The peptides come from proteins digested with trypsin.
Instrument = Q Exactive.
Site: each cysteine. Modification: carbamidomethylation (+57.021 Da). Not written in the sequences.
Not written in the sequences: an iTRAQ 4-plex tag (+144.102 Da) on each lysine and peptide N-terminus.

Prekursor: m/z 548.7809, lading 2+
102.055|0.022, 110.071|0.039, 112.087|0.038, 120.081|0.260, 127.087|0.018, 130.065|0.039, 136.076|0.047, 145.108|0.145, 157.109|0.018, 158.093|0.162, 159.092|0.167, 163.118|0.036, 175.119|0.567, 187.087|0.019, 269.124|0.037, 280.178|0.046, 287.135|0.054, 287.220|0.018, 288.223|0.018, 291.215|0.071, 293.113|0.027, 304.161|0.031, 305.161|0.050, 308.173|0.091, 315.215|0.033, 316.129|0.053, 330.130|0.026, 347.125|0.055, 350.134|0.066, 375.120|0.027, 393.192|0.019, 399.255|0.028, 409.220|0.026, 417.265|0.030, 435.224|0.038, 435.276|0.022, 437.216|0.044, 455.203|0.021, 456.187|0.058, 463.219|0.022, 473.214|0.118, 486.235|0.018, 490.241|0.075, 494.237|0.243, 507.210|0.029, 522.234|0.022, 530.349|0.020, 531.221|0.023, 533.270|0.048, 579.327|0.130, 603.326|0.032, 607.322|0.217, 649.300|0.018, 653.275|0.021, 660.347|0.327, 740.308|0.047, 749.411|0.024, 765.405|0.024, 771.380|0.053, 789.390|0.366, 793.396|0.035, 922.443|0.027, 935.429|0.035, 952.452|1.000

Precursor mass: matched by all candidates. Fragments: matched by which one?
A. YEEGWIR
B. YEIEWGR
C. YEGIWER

C

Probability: 0.99
What each peak is: y1 at 175.119 | y6 at 789.390 | y5 at 660.347 | b3 at 494.237 | b4 at 607.322 | Imm-W at 159.092 | y1-NH3 at 158.093 | cleaved tag at 145.108 | a4 at 579.327 | y3-NH3 at 473.214 | b1 at 308.173 | y3 at 490.241 | y2-NH3 at 287.135 | y6-H2O at 771.380 | int. WE at 316.129 | Imm-Y at 136.076 | a1 at 280.178 | b2 at 437.216 | Imm-R-NH3 at 112.087 | b5 at 793.396 | y4 at 603.326 | y2 at 304.161 | b6 at 922.443 | a2 at 409.220 | a5 at 765.405 | Imm-E at 102.055 | int. EGIW at 486.235 | y1-H2O at 157.109